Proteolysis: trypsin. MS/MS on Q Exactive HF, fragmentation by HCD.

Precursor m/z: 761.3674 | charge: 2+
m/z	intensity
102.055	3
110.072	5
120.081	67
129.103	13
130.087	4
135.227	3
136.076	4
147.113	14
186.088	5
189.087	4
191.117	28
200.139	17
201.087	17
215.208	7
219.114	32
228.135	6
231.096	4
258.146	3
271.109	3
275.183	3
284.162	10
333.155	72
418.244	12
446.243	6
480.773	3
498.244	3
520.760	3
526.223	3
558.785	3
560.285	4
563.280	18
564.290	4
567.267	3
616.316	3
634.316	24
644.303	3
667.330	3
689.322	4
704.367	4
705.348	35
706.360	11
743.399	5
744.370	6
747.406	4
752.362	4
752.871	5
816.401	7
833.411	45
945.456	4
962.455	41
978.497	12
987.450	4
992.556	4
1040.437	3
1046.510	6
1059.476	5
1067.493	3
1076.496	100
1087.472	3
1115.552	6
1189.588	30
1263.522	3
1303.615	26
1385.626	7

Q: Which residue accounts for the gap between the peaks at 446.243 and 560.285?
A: Observed difference: 114.042. Matching residue: asparagine (N). Residue mass: 114.043.

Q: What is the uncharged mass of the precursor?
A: 1520.720 Da, from (m/z − 1.00728) × 2.

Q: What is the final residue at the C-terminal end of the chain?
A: Alanine (A)

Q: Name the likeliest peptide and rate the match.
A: FANLNEQAARSTEA 0.99

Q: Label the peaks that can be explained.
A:
102.055,E immonium
120.081,F immonium
186.088,int. AN
189.087,int. ST
191.117,a2
200.139,int. NL-28
201.087,y2-18
219.114,b2
228.135,int. NL
231.096,int. TE
333.155,b3
418.244,a4
446.243,b4
560.285,b5
563.280,y5
616.316,y6-18
634.316,y6
689.322,b6
705.348,y7
752.362,prec-18^2+
833.411,y8
962.455,y9
1059.476,y10-17
1076.496,y10
1115.552,b10
1189.588,y11
1303.615,b12

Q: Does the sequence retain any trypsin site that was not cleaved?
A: Yes: after R10 (1 in all).

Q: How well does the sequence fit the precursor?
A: Error in ppm: -1.1 (calculated m/z 761.3682).

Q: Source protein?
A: Alpha-internexin (Ina, P46660), residues 291 to 304.

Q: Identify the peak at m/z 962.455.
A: m/z 962.455 is identified as y9, representing the last 9 residues (EQAARSTEA), charge 1+.